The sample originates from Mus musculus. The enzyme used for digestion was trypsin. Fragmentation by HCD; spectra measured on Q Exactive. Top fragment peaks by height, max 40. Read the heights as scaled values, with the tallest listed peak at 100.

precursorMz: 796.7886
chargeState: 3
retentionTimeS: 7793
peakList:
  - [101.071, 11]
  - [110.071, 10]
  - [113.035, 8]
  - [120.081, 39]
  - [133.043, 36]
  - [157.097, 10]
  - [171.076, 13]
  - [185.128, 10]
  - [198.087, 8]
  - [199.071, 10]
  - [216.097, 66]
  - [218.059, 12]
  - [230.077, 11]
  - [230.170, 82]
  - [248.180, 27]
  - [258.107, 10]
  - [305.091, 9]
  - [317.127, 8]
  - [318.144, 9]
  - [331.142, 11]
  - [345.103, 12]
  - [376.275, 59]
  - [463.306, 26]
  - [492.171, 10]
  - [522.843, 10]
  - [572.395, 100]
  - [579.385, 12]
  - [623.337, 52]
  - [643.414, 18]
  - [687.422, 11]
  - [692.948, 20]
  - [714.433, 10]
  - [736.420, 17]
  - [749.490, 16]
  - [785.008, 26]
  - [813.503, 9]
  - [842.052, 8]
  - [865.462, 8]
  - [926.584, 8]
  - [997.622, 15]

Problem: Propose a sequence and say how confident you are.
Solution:
1) TNFDNDIALVQLK[+229.1629]DPVK[+229.1629] (99%)

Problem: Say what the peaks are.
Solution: 101.071 [immonium Q], 120.081 [immonium F], 185.128 [internal IA], 198.087 [b2-H2O], 199.071 [b2-NH3], 216.097 [b2], 230.077 [internal DN], 230.170 [whole tag], 345.103 [internal DND], 376.275 [y1], 492.171 [internal FDND], 522.843 [y5^2+], 572.395 [y3], 579.385 [y6^2+], 643.414 [y7^2+], 687.422 [y4], 692.948 [y8^2+], 714.433 [internal QLK[+229.1629]D], 749.490 [y9^2+], 785.008 [y10^2+]

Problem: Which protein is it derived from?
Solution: Complement C1s-1 subcomponent (C1s2, Q8CFG8), residues 524 to 540 (not unique: other genes encoding it, 1).

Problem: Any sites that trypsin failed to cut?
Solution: The count is 1, after K13.

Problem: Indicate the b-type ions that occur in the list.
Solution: b2.

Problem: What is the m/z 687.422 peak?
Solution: That's y4 at m/z 687.422, in other words the last 4 residues (DPVK), charge 1+.